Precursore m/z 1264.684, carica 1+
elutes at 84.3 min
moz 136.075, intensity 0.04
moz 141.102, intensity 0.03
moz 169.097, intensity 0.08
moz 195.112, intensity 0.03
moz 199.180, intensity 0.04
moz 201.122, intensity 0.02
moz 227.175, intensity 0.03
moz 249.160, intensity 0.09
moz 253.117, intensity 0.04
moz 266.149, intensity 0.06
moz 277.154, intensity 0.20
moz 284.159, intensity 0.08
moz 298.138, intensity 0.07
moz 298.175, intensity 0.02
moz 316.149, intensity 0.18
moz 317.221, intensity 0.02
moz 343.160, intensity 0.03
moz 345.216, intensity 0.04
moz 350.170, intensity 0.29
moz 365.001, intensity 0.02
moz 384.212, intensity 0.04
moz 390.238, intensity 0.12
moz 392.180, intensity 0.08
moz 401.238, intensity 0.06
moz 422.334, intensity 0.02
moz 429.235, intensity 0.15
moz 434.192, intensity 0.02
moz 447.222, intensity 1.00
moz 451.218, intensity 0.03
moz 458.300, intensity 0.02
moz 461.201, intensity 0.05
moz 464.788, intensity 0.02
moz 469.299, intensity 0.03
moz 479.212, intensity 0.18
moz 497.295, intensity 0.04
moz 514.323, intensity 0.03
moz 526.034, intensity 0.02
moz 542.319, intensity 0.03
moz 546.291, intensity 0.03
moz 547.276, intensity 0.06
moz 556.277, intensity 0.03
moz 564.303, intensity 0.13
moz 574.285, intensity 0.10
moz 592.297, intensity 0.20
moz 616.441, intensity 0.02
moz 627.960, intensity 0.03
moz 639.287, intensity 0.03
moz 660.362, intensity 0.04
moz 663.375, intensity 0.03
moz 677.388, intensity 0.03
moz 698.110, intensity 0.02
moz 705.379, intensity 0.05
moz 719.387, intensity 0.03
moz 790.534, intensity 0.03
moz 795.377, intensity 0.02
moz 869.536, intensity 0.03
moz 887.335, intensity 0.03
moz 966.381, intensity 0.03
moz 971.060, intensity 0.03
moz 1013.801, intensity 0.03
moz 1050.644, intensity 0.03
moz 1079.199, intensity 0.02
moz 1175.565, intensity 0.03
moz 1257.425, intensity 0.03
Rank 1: LSDIYIIPPAY
Estimated confidence: almost certain
Mods: none; Elemental formula: C62H93N11O17; Bonds covered: 8 of 10; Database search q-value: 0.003; Protein: Fanconi anemia group B protein (FANCB, Q8NB91); Position in protein: 223-233; Protein's organism: Homo sapiens; Measured neutral mass: 1263.677 Da
Fragment matches: 136.075 Imm-Y | 141.102 int PA-CO | 169.097 int PA | 195.112 int PP | 199.180 int II-CO | 201.122 b2+ | 227.175 int II | 249.160 int IY-CO | 253.117 y2+ | 266.149 int PPA | 277.154 int IY | 316.149 b3+ | 350.170 y3+ | 390.238 int IYI | 392.180 int DIY | 401.238 a4+ | 429.235 b4+ | 447.222 y4+ | 479.212 int SDIY | 564.303 a5+ | 574.285 b5-H2O+ | 592.297 b5+ | 677.388 a6+ | 705.379 b6+

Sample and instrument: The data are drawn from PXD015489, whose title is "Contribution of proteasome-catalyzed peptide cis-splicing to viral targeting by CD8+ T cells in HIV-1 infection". Sample origin: Homo sapiens. The study asks whether proteasome-catalyzed peptide cis-splicing generates HLA class I-bound HIV-1 epitopes on infected cells. HLA-I peptides were immunoprecipitated from HIV-1-infected and uninfected human cell lines (C8166 T cells and CD4.221 single HLA allele transfectants) and sequenced de novo by LC-MS/MS to find spliced viral peptides. Sample conditions: strain: C8166; material: T cell line cells; treatment: uninfected; extract: HLA class I-bound peptides (W6/32 immunoprecipitation). The samples were not digested with a protease. Tandem mass spectra were obtained on Orbitrap Fusion Lumos.